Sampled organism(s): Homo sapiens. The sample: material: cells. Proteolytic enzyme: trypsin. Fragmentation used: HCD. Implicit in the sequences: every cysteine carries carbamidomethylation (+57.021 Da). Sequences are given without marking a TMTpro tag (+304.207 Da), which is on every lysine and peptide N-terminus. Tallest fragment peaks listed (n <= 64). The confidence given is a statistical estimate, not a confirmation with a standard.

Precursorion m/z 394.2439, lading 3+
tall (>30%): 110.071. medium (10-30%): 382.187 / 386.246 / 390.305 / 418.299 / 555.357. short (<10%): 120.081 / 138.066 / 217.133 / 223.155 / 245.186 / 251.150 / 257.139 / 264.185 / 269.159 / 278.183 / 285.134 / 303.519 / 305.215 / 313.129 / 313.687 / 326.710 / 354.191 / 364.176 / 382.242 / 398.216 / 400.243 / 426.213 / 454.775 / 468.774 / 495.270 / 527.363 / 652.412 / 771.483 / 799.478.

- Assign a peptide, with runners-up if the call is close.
  IHPFHIL 0.90

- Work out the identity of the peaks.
  imm. H 110.07 | b1 418.30 | b2 555.36 | a1 390.31 | int(HPF) 382.19 | b4 799.48 | b2^2 278.18 | cleaved tag 305.22 | a4 771.48 | a2 527.36 | int(FH) 285.13 | b4^2 400.24 | int(HI-CO) 223.16 | int(HI) 251.15 | b3^2 326.71 | int(FH-CO) 257.14 | y3 382.24 | y2 245.19 | int(PFHI) 495.27 | b5^2 468.77 | imm. F 120.08 | int(FHI) 398.22 | b3 652.41 | y5^2 313.69

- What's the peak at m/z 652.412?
  At m/z 652.412: b3, corresponding to the first 3 residues (IHP), charge 1+.